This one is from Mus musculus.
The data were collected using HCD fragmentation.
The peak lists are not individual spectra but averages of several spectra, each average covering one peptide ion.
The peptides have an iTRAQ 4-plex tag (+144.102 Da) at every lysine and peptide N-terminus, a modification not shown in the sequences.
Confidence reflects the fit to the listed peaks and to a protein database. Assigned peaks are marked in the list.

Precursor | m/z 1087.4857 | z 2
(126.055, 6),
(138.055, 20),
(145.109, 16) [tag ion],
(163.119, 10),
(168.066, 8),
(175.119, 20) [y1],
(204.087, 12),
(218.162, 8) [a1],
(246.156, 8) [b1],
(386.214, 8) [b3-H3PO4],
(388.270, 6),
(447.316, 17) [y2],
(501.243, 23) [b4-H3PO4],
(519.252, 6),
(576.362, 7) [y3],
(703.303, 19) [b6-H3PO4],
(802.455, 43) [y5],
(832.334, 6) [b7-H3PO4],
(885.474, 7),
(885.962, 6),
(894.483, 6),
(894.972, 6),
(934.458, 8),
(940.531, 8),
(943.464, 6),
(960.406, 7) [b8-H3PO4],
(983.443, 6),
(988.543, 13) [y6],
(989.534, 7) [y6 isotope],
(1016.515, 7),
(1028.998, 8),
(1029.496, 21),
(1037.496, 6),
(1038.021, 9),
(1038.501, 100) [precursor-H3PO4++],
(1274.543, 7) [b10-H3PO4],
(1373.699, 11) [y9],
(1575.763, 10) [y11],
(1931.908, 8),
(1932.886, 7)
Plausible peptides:
  TAS[Phospho]DSDEQQWPEEKR (prob. 80%)
  TASDS[Phospho]DEQQWPEEKR (prob. 15%)
The fragments leave the site open.
Protein match: Sister chromatid cohesion protein PDS5 homolog B (Pds5b, Q4VA53)